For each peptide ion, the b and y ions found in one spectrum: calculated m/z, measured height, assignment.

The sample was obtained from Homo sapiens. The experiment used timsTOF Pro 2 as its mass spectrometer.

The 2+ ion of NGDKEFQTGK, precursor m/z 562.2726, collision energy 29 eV
433.241 47 y4+
544.236 93 b5+
580.309 100 y5+
691.305 58 b6+
709.352 65 y6+
819.363 36 b7+
837.446 95 y7+
920.411 77 b8+
952.473 59 y8+

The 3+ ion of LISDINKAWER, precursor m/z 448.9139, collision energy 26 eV
345.190 42 y5++
392.732 29 b7++
402.212 31 y6++
429.234 26 b4+
458.754 56 y7++
490.241 28 y3+
516.267 47 y8++
559.783 100 y9++
561.278 53 y4+
616.325 70 y10++
689.373 34 y5+
803.416 54 y6+
916.500 16 y7+
1031.527 11 y8+
1118.559 11 y9+

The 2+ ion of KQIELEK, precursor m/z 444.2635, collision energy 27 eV
257.161 16 b2+
276.155 34 y2+
370.245 21 b3+
389.239 17 y3+
499.287 16 b4+
518.282 39 y4+
612.372 19 b5+
631.366 100 y5+
741.414 34 b6+
759.425 61 y6+

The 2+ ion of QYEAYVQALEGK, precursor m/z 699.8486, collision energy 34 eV
333.177 33 y3+
446.261 33 y4+
492.209 30 b4+
517.298 40 y5+
645.357 100 y6+
744.425 52 y7+
754.341 46 b6+
907.488 56 y8+
953.436 34 b8+
978.525 52 y9+
1107.568 22 y10+

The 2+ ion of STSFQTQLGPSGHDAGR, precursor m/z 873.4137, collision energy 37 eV
276.119 100 b3+
303.178 56 y3+
418.204 56 y4+
551.246 34 b5+
612.285 47 y6+
652.294 50 b6+
699.317 23 y7+
780.352 40 b7+
796.370 55 y8+
853.391 38 y9+
893.436 15 b8+
950.458 53 b9+
966.475 46 y10+
1094.534 44 y11+
1195.581 43 y12+

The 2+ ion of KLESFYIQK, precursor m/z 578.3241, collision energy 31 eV
242.186 17 b2+
275.171 17 y2+
371.229 15 b3+
388.255 32 y3+
458.261 7 b4+
551.319 48 y4+
605.329 25 b5+
698.387 31 y5+
768.393 26 b6+
785.419 35 y6+
881.477 71 b7+
914.462 100 y7+
1009.535 17 b8+
1027.546 42 y8+

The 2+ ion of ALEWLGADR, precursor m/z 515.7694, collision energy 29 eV
361.183 67 y3+
418.204 100 y4+
500.250 37 b4+
531.289 44 y5+
613.334 7 b5+
717.368 79 y6+
741.393 44 b7+
846.410 90 y7+
959.495 14 y8+

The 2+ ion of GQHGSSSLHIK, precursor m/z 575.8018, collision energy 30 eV
323.146 40 b3+
380.168 57 b4+
397.256 58 y3+
467.200 54 b5+
510.340 48 y4+
554.232 47 b6+
597.372 76 y5+
641.264 38 b7+
684.404 23 y6+
754.348 27 b8+
771.436 54 y7+
828.457 69 y8+
891.407 100 b9+
965.516 87 y9+
1004.491 10 b10+